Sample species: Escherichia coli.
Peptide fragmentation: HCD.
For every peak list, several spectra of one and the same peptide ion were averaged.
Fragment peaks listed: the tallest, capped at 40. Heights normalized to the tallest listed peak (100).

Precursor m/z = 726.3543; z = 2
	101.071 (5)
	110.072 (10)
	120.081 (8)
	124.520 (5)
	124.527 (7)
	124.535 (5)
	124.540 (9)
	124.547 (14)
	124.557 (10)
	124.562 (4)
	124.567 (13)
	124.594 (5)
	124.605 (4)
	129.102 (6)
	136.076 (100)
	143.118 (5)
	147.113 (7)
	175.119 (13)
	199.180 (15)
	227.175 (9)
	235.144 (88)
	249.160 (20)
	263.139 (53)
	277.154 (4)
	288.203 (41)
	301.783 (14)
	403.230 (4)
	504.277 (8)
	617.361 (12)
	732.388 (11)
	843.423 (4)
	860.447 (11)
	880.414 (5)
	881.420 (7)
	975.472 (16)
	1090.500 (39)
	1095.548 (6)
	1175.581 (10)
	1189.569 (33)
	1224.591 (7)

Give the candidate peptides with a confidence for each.
#1 VYVDDQDLTDLR (confidence 99%)

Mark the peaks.
175.119 (y1), 288.203 (y2), 403.230 (y3), 504.277 (y4), 617.361 (y5), 732.388 (y6), 860.447 (y7), 975.472 (y8), 1090.500 (y9), 1189.569 (y10), 263.139 (b2), 843.423 (y7-NH3), 235.144 (a2), 101.071 (immonium Q), 136.076 (immonium Y)

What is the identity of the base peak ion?
Peak m/z 136.076 -> immonium Y: the immonium ion of tyrosine.

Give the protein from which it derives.
N-acetylgalactosamine-specific phosphotransferase enzyme IIB component 1 (agaB, P42909), residues 123 to 134.